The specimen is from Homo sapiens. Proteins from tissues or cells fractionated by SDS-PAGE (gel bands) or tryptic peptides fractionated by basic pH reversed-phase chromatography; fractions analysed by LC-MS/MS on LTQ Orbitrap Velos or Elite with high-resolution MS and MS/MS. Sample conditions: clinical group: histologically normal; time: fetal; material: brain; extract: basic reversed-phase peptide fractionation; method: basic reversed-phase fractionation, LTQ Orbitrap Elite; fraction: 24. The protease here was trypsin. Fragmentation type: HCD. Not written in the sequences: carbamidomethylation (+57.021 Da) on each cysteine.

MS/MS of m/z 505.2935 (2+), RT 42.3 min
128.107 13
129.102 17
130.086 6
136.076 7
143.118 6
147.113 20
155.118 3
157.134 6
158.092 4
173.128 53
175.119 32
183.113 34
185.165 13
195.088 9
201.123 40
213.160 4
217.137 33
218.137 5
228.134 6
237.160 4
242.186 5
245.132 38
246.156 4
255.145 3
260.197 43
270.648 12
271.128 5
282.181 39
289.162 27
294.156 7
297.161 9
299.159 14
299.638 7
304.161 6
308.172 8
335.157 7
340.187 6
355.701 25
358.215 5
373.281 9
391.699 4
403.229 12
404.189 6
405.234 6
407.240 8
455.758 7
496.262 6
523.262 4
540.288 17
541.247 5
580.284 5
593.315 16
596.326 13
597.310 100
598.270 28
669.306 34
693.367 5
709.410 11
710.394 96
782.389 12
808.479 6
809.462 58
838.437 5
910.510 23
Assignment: VTVLGHVQ[+0.9840]R
Match confidence: high
Monoisotopic mass: 1008.5716 Da
Mass error: +0.8 ppm
Intensity explained: 59%
Marked peaks: y1-NH3 = 158.092 | a2 = 173.128 | y1 = 175.119 | b2-H2O = 183.113 | internal VL-CO = 185.165 | internal GH = 195.088 | b2 = 201.123 | internal VL = 213.160 | y4++ = 270.648 | b3-H2O = 282.181 | internal GHV = 294.156 | y5++ = 299.159 | y2 = 304.161 | internal LGH = 308.172 | y6++ = 355.701 | y3 = 403.229 | y7++ = 405.234 | internal VLGH = 407.240 | y8++ = 455.758 | y4-NH3 = 523.262 | y4 = 540.288 | y5-NH3 = 580.284 | y5 = 597.310 | y6-NH3 = 693.367 | y6 = 710.394 | y7 = 809.462 | y8 = 910.510